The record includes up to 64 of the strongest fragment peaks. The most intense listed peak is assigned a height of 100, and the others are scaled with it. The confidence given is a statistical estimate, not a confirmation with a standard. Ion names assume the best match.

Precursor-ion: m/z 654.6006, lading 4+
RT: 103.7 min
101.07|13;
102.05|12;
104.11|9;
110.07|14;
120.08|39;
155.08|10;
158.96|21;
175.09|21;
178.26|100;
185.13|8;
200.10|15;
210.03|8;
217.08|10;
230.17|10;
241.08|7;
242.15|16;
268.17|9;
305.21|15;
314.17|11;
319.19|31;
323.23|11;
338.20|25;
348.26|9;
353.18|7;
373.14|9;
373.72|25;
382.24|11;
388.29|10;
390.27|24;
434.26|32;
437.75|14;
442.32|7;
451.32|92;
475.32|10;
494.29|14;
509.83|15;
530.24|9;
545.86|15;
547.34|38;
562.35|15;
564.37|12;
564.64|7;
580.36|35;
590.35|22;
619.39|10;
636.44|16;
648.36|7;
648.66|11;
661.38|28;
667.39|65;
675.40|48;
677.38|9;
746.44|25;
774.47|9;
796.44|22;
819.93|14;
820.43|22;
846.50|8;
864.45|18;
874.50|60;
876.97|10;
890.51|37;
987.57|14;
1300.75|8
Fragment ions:
m/z 451.32: y1 +K[+304.2071]
m/z 580.36: y2 +E
m/z 667.39: y3 +S
m/z 796.44: y4 +E
m/z 434.26: b1 +[+304.2071]-E
m/z 547.34: b2 +L
m/z 675.40: b3 +Q
m/z 746.44: b4 +A
m/z 874.50: b5 +Q
m/z 987.57: b6 +I
m/z 1300.75: b9 +AEL
m/z 562.35: y2-18
m/z 846.50: a5
m/z 314.17: internal IAE
m/z 373.14: internal QED
m/z 101.07: imm Q
m/z 102.05: imm E
m/z 120.08: imm F
m/z 305.21: whole tag
Shortlist: {"[+304.2071]-ELQAQIAELQEDFESEK[+304.2071]": 0.99}
Modifications: a TMTpro tag on the N-terminus and a TMTpro tag on K17
Molecular formula: C102[13C]14H185N23[15N]4O40
Theoretical neutral mass: 2614.3623 Da
Matched intensity: 44%
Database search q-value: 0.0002
Protein: Myosin-10 (Myh10, Q61879)
Location: 1115-1131
Species: Mus musculus
Residues the ladder does not order: A7-L9, Q10-F13

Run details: Organism of origin: Mus musculus. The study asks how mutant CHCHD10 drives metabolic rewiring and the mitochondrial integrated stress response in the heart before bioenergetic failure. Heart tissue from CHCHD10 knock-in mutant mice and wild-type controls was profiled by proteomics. Experimental condition: material: heart. Protein digestion was performed with trypsin. The spectra come from Orbitrap Fusion Lumos, and fragmentation was by HCD.